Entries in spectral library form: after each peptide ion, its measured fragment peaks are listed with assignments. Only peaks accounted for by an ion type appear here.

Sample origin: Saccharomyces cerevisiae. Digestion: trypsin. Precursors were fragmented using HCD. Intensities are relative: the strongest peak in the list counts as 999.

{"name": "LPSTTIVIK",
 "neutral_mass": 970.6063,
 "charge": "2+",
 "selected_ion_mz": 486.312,
 "moz": [129.103, 130.087, 147.113, 183.150, 211.146, 260.198, 359.269, 429.771, 500.276, 599.346, 674.448, 761.480, 858.529],
 "abundance": [999, 299, 605, 154, 172, 220, 123, 919, 152, 217, 336, 850, 388],
 "ann": ["y1-H2O", "y1-NH3", "y1", "a2", "b2", "y2", "y3", "y8++", "b5", "int. PSTTIV", "y6", "y7", "y8"]}
Est. probability: 99%

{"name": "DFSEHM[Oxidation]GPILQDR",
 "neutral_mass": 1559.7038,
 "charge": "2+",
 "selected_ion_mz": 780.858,
 "moz": [102.055, 110.072, 175.119, 235.109, 263.104, 332.124, 350.140, 418.208, 509.775, 531.292, 541.777, 588.246, 616.242, 617.816, 649.820, 691.353, 699.277, 723.346, 741.432, 748.862, 763.267, 771.853, 772.351, 798.448, 881.488, 945.482, 1018.545, 1082.547],
 "abundance": [83, 948, 396, 255, 99, 79, 83, 83, 337, 152, 303, 213, 218, 102, 87, 129, 127, 172, 191, 766, 89, 115, 132, 999, 634, 247, 188, 92],
 "ann": ["imm. E", "imm. H", "y1", "a2", "b2", "b3-H2O", "b3", "y3", "y9-CH4SO++", "y4", "y9++", "a5", "b5", "y11-CH4SO++", "y11++", "y12-CH4SO++", "b6-CH4SO", "y12++", "y6", "parent-CH4SO++", "b6", "parent-H2O++", "parent-NH3++", "y7", "y8-CH4SO", "y8", "y9-CH4SO", "y9"]}
Est. probability: 90%

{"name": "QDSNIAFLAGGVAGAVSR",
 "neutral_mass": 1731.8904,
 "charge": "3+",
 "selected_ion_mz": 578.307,
 "moz": [120.081, 175.120, 489.281, 560.320, 612.264, 629.294, 716.404, 759.339, 773.435, 776.364, 844.467],
 "abundance": [999, 183, 436, 492, 139, 216, 253, 108, 533, 208, 320],
 "ann": ["imm. F", "y1", "y5", "y6", "b6-NH3", "b6", "y8", "b7-NH3", "y9", "b7", "y10"]}
Est. probability: 99%